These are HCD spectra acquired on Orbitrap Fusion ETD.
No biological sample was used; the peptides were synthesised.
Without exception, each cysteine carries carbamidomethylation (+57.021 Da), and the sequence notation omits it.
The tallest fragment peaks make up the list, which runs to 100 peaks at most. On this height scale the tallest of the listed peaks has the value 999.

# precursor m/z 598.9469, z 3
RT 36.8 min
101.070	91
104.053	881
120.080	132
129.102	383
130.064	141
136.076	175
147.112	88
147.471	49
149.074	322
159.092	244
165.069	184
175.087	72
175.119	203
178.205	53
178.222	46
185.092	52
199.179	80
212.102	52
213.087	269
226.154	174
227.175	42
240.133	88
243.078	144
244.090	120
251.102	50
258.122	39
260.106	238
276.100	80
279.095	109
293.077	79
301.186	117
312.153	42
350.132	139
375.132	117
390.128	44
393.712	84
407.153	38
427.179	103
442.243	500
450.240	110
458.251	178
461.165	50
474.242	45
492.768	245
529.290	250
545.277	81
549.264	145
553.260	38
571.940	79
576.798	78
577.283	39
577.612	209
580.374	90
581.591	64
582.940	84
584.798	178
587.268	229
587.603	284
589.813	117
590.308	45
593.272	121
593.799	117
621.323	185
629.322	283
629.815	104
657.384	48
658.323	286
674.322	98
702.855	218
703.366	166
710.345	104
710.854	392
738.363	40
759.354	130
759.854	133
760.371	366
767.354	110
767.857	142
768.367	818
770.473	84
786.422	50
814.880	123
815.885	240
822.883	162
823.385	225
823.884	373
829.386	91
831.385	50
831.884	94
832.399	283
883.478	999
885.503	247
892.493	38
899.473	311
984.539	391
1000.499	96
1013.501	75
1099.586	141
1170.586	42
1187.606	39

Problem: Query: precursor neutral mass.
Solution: The m/z less the proton mass (1.00728), all multiplied by 3, is 1793.819 Da.

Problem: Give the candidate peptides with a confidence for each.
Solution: MQDYAW[Oxidation]TPKEAPWR
Match probability: 90%
Close rivals: M[Oxidation]QDYAWTPKEAPWR - 10%
The doubt is over which residue is modified.

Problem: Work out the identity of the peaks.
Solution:
- y(7), 883.478
- imm(M), 104.053
- y(12)++, 768.367
- y(7)++, 442.243
- y(11)++, 710.854
- y(8), 984.539
- y(13)-NH3++, 823.884
- y(5), 658.323
- y(13)++, 832.399
- y(10)++, 629.322
- y(4), 529.290
- y(8)++, 492.768
- imm(W), 159.092
- b(2), 260.106
- y(13)-H2O++, 823.385
- y(1), 175.119
- y(9)-H2O++, 584.798
- y(3), 458.251
- imm(Y), 136.076
- internal-PK, 226.154
- b(2)-NH3, 243.078
- internal-DYA, 350.132
- y(12)-NH3++, 759.854
- y(12)-H2O++, 759.354
- p-NH3+++, 593.272
- internal-QD, 244.090
- b(3), 375.132
- y(9)++, 593.799
- internal-DY, 279.095
- y(10)++ 13C, 629.815
- imm(Q), 101.070
- y(6)++, 393.712
- y(6), 786.422
- internal-DY-CO, 251.102
- y(11)+++, 474.242
- internal-QDY, 407.153